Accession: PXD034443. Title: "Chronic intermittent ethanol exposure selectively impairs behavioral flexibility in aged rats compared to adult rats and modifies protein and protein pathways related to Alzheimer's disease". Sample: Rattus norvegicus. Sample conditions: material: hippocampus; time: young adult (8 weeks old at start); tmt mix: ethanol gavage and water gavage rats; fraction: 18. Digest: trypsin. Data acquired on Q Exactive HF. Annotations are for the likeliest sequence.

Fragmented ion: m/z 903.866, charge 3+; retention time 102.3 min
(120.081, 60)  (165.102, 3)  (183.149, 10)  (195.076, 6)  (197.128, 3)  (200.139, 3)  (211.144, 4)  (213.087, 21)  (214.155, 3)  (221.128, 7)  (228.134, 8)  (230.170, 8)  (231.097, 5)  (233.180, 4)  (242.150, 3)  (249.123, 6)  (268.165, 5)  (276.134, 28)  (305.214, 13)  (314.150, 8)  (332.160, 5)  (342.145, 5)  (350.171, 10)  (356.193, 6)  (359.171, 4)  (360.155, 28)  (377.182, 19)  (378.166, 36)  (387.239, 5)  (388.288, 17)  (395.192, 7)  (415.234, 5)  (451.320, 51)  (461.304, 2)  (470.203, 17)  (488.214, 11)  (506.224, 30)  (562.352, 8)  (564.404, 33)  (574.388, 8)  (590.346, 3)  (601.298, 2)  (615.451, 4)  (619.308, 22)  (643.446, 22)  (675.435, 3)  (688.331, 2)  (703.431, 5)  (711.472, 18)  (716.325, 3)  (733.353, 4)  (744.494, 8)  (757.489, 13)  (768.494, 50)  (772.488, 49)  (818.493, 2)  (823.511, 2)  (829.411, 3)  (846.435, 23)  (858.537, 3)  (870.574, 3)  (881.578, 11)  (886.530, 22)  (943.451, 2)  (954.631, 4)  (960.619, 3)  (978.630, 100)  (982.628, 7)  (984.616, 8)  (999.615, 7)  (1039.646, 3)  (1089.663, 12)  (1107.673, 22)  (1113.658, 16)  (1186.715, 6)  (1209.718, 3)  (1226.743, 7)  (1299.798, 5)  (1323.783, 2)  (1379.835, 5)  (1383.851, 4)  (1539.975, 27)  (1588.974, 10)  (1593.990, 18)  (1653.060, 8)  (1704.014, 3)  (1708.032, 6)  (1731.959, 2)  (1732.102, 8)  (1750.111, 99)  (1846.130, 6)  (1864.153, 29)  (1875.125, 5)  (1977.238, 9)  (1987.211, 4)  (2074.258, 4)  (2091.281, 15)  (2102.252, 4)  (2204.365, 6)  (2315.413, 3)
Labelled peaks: 120.081 is imm F; 183.149 is PL-28 internal; 200.139 is IN-28 internal; 211.144 is PL internal; 213.087 is b(2)-18; 214.155 is QI-28 internal; 221.128 is TF-28 internal; 228.134 is IN internal; 231.097 is b(2); 242.150 is QI internal; 249.123 is TF internal; 268.165 is PLG internal; 276.134 is FQ internal; 305.214 is intact tag; 350.171 is a(3); 356.193 is QIN internal; 359.171 is TFQ-18 internal; 360.155 is b(3)-18; 377.182 is TFQ internal; 378.166 is b(3); 415.234 is PLGF internal; 451.320 is y(1); 488.214 is b(4)-18; 506.224 is b(4); 562.352 is K[+304.2071]E internal; 564.404 is y(2); 601.298 is b(5)-18; 619.308 is b(5); 643.446 is PLK[+304.2071] internal; 675.435 is LK[+304.2071]E internal; 711.472 is y(3); 716.325 is b(6)-17; 733.353 is b(6); 757.489 is NPLK[+304.2071] internal; 768.494 is y(4); 772.488 is PLK[+304.2071]E internal; 829.411 is b(7)-17; 846.435 is b(7); 881.578 is y(5); 943.451 is b(8)-17; 978.630 is y(6); 982.628 is PLK[+304.2071]EPL internal; 1089.663 is y(7)-18; 1107.673 is y(7); 1539.975 is y(8); 1653.060 is y(9); 1731.959 is b(12); 1732.102 is y(10)-18; 1750.111 is y(10); 1846.130 is y(11)-18; 1864.153 is y(11); 1977.238 is y(12); 2074.258 is y(13)-17; 2091.281 is y(13); 2204.365 is y(14); 2315.413 is y(15)-17
Top candidate: [+42.0106]-STFQINLNPLK[+304.2071]EPLGFIK[+304.2071] (0.99)
Molecular formula: C115[13C]14H207N25[15N]4O33; Calculated monoisotopic mass: 2708.5762 Da; Matched intensity: 78%; Bond coverage: 16 of 17; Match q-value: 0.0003